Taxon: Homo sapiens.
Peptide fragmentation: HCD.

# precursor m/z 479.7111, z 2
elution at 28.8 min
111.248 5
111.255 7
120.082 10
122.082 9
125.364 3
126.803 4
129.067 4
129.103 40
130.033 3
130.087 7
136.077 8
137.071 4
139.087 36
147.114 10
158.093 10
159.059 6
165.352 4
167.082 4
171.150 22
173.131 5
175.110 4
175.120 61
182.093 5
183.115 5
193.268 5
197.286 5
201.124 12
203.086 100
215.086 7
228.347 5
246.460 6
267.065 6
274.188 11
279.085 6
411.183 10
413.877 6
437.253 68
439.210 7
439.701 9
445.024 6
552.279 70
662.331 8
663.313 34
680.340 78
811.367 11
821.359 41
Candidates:
* M(+15.99)MQDYVR, 90%
* MM(+15.99)QDYVR, 10%
The doubt is over which residue is modified.
Modifications: oxidation on M1
Elemental formula: C39H63N11O13S2
Precursor error: +2.9 ppm
Share of listed intensity explained: 46%
Cleavages seen: 5 of 6
Protein: Histone-arginine methyltransferase CARM1 (CARM1, Q86X55)
Protein positions: 162-168
Taxon: Homo sapiens
Observed mass: 957.408 Da
Ions assigned (best match):
y1: 175.120
y2: 274.188
y3: 437.253
y4: 552.279
y5: 680.340
b2: 279.085
y1-NH3: 158.093
y5-H2O: 662.331
y5-NH3: 663.313
b2-CH4SO: 215.086
imm. Y: 136.077